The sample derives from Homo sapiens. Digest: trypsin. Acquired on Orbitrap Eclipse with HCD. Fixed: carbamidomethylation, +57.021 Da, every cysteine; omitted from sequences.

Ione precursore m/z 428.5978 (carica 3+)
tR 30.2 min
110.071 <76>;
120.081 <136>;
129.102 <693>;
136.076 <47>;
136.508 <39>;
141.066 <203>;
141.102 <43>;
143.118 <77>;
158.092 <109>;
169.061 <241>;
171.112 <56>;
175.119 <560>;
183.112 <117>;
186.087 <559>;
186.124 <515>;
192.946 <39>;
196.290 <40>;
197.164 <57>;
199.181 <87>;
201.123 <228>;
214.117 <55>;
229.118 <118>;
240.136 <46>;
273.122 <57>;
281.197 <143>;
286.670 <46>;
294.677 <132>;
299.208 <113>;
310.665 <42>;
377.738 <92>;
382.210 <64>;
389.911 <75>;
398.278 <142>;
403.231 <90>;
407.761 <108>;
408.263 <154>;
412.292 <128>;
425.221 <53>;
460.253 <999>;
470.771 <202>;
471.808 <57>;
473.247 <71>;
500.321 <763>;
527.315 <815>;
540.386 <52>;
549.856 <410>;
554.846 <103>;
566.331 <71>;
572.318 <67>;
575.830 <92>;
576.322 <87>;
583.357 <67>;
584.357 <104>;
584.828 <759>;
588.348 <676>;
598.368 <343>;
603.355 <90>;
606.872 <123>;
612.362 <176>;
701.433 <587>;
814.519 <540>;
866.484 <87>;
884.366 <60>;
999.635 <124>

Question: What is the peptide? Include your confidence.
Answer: ANVGKLLKGIDR 0.99

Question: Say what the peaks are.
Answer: y1 175.119; y3 403.231; y4 460.253; y5 588.348; y5 2+ 294.677; y6 701.433; y7 814.519; y7 2+ 407.761; y8 2+ 471.808; y9 999.635; y9 2+ 500.321; y10 2+ 549.856; y11 2+ 606.872; b2 186.087; b6 583.357; y2-NH3 273.122; y11-NH3 2+ 598.368; b2-NH3 169.061; b6-NH3 566.331; a2 158.092; int. GI-CO 143.118; int. GI 171.112; int. GK 186.124; int. ID-CO 201.123; int. NV 214.117; int. ID 229.118; int. GKL 299.208; int. VGKL 398.278; int. GKLL 412.292

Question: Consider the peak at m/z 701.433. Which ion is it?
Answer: The peak at m/z 701.433 is assigned to y6, which represents the last 6 residues (LKGIDR), charge 1+.

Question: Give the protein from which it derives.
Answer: Eukaryotic translation initiation factor 3 subunit K (EIF3K, Q9UBQ5), residues 9 to 20.

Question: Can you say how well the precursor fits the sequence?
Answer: The deviation from the calculated m/z of 428.5980 is -0.4 ppm.